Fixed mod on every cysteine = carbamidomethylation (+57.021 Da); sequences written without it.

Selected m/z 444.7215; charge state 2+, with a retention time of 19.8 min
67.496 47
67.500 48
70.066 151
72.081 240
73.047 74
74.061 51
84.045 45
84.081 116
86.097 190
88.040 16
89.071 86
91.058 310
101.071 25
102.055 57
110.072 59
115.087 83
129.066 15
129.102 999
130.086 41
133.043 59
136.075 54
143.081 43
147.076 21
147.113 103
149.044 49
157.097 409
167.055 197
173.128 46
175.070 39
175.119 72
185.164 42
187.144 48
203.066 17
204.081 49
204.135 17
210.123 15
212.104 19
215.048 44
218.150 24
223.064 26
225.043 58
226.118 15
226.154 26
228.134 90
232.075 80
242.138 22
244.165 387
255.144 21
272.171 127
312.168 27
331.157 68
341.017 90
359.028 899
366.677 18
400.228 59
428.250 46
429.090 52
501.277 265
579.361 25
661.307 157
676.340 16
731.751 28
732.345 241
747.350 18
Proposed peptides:
1. GVACTQPR - 99%
Modified residues: only the fixed ones
Elemental formula: C35H61N13O12S
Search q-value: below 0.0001
Protein match: ATP-dependent RNA helicase DHX15 (DHX15, O43143)
Position in protein: 187-194
Taxon: Homo sapiens
Order not shown by the fragments: G1-V2
Peak identities: 70.066 immonium P, 72.081 immonium V, 74.061 immonium T, 84.045 immonium Q-NH3, 101.071 immonium Q, 129.102 a2, 133.043 immonium C(cam), 157.097 b2, 175.119 y1, 204.081 AC-CO internal, 210.123 b3-H2O, 226.118 QP internal, 228.134 b3, 232.075 AC internal, 242.138 y4-H2O++, 255.144 y2-NH3, 272.171 y2, 331.157 y5++, 366.677 y6++, 400.228 y3, 501.277 y4, 661.307 y5, 732.345 y6

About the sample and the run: The sample was prepared from Homo sapiens. Experimental condition: strain: M9-ENL1; material: cell lysate; extract: neutravidin pull-down with biotinylated micheliolide probe. The digesting enzyme was trypsin. The fragmentation method was HCD, and the measurements were made on Q Exactive Plus.